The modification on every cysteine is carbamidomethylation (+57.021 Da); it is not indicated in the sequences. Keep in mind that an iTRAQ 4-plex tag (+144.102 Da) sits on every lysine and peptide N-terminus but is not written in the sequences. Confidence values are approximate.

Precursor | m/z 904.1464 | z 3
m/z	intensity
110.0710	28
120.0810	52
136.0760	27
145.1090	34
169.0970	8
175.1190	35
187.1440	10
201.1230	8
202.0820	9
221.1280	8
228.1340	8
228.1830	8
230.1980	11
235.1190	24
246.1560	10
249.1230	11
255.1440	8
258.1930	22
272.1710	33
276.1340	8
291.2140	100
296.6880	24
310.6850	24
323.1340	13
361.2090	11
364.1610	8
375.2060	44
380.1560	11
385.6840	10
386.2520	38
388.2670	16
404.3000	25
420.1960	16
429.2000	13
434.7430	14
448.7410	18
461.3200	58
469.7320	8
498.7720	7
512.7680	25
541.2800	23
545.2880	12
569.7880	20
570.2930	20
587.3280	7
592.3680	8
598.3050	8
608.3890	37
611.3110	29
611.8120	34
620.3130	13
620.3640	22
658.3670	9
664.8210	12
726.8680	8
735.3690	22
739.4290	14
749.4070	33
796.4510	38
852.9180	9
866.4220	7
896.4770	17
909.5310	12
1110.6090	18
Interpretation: LQPHEFQGGTFTISNLGMFGIK [0.99]
PTMs: only the fixed ones
Error: -0.7 ppm
Matched intensity: 72%
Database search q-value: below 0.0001
Organism: Mus musculus
Precursor neutral mass: 2709.417 Da
Stretches of unproven order: P3-H4, F11-I13, S14-N15
Peak annotations: 110.0710: imm(H), 120.0810: imm(F), 145.1090: cleaved tag, 201.1230: int IS, 202.0820: int SN, 221.1280: int TF-CO, 228.1340: int NL, 230.1980: a1, 235.1190: int PH, 249.1230: int TF, 258.1930: b1, 276.1340: int FQ, 291.2140: y1, 310.6850: b4++, 364.1610: int PHE, 375.2060: b5++, 386.2520: b2, 404.3000: y2, 448.7410: b6++, 461.3200: y3, 512.7680: b7++, 541.2800: b8++, 569.7880: b9++, 570.2930: b9++ isotope, 592.3680: a4, 608.3890: y4, 611.3110: b10-H2O++, 611.8120: b10-H2O++ isotope, 620.3130: b10++, 620.3640: b4, 735.3690: b12-H2O++, 739.4290: y5, 749.4070: b5, 796.4510: y6, 896.4770: b6, 909.5310: y7, 1110.6090: y9

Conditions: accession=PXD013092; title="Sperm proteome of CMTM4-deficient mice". Sample from Mus musculus. Proteolysis was carried out with trypsin. Acquisition instrument: Q Exactive.